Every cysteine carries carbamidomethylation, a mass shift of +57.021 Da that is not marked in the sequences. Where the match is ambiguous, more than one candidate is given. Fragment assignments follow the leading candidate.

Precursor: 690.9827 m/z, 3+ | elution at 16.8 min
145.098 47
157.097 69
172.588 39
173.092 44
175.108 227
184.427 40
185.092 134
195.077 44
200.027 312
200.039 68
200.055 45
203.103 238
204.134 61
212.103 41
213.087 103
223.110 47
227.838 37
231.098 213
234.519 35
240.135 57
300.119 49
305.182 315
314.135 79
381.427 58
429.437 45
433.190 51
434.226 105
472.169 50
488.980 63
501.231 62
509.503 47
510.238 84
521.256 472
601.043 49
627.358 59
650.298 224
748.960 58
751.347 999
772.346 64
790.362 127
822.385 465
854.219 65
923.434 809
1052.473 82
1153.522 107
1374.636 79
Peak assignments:
204.134 y2 +GK
305.182 y3 +T
434.226 y4 +E
521.256 y5 +S
650.298 y6 +E
751.347 y7 +T
822.385 y8 +A
923.434 y9 +T
1052.473 y10 +E
1153.522 y11 +T
203.103 b2 +TT
790.362 b7
510.238 b9 2+ +QT
185.092 b2-H2O
314.135 b3-H2O
772.346 b7-H2O
501.231 b9-H2O 2+
175.108 a2
145.098 internal TA-CO
173.092 internal TA
213.087 internal TE-H2O
231.098 internal TE
Candidate peptides:
#1 TTEKNESQTETATESETGK - confident, 99%
Formula: C81H135N23O40; Measured neutral mass: 2069.926 Da

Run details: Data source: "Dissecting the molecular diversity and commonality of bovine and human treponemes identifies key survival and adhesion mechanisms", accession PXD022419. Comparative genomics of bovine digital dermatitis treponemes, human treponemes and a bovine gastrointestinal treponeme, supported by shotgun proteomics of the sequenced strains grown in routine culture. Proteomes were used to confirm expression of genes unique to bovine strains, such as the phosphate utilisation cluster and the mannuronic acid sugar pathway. Sample details: organism: Treponema phagedenis; material: cell pellet. Enzyme used for proteolysis: trypsin. Source instrument: Q Exactive.